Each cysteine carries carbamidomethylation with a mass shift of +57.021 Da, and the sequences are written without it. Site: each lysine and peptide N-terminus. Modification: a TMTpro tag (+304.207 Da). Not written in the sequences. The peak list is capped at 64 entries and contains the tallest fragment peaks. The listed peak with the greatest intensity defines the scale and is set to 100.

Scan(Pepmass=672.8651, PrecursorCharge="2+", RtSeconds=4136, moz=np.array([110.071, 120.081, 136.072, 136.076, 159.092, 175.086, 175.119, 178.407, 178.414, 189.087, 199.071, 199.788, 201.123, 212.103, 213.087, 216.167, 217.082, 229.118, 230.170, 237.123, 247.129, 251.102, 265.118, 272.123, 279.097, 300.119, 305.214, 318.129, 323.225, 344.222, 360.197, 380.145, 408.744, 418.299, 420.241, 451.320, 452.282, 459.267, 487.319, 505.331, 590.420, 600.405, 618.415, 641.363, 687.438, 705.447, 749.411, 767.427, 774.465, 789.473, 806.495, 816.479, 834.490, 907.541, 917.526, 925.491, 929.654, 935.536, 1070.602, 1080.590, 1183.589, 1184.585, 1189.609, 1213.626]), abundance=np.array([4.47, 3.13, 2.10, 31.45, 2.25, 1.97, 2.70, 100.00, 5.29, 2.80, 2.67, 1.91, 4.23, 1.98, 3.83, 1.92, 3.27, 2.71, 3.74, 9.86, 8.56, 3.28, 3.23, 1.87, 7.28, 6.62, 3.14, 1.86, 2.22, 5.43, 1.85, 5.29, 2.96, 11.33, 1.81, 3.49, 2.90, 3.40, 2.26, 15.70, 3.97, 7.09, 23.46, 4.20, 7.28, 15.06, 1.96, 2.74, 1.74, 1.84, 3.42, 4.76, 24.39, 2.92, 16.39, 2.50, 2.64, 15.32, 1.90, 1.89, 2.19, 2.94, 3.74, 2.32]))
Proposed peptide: LSISETYDL (0.99)
Bonds covered: 8 of 8 | Protein: Alpha-1-antiproteinase (SERPINA1, P34955) | Measured neutral mass: 1343.716 Da
Ion assignments:
136.076	Y immonium
834.490	b5
618.415	b3
917.526	b6-H2O
505.331	b2
935.536	b6
705.447	b4
418.299	b1
237.123	internal-TY-CO
247.129	y2
279.097	internal-YD
687.438	b4-H2O
600.405	b3-H2O
300.119	internal-SET-H2O
380.145	internal-TYD
816.479	b5-H2O
201.123	internal-SI
590.420	a3
806.495	a5
251.102	internal-YD-CO
217.082	internal-SE
265.118	internal-TY
305.214	tag ion
907.541	a6
189.087	internal-SE-CO
229.118	y2-H2O
199.071	internal-SE-H2O
1213.626	b8
487.319	b2-H2O
1080.590	b7-H2O
318.129	internal-SET

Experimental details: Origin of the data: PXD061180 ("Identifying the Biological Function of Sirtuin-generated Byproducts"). Sample: Homo sapiens. Enzyme: trypsin. The peptide ions were fragmented by HCD; the mass spectrometer was Orbitrap Fusion Lumos.